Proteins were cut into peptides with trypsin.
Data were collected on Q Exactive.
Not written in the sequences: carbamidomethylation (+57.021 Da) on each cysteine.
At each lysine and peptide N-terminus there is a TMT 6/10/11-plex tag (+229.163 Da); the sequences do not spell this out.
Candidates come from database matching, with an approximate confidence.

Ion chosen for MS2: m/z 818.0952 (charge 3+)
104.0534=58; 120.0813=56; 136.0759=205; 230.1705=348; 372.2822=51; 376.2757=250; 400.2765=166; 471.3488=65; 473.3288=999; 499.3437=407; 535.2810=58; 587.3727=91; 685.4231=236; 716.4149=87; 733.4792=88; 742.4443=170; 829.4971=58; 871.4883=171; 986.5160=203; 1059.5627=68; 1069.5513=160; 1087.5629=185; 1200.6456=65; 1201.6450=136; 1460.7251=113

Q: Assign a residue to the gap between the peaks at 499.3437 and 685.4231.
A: Gap 186.0794: tryptophan (W), residue mass 186.0793.

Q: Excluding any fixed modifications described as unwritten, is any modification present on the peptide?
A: No, none.

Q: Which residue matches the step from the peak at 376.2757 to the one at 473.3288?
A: Peak-to-peak difference 97.0531; matches proline (P), residue mass 97.0528.

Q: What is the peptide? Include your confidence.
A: GIVWGEDTLMEYLENPK (confidence 99%)

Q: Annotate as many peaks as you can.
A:
immonium M 104.0534
immonium Y 136.0759
tag ion 230.1705
a2 372.2822
y1 376.2757
b2 400.2765
a3 471.3488
y2 473.3288
b3 499.3437
y3 587.3727
b4 685.4231
y4 716.4149
b5 742.4443
y5 829.4971
b6 871.4883
b7 986.5160
a8 1059.5627
b8-H2O 1069.5513
b8 1087.5629
b9 1200.6456
b11 1460.7251

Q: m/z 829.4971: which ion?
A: m/z 829.4971 is labelled y5, which refers to the last 5 residues (LENPK), charge 1+.

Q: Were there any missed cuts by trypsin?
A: Missed sites: 0.

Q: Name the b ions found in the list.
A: b2, b3, b4, b5, b6, b7, b8, b9 and b11.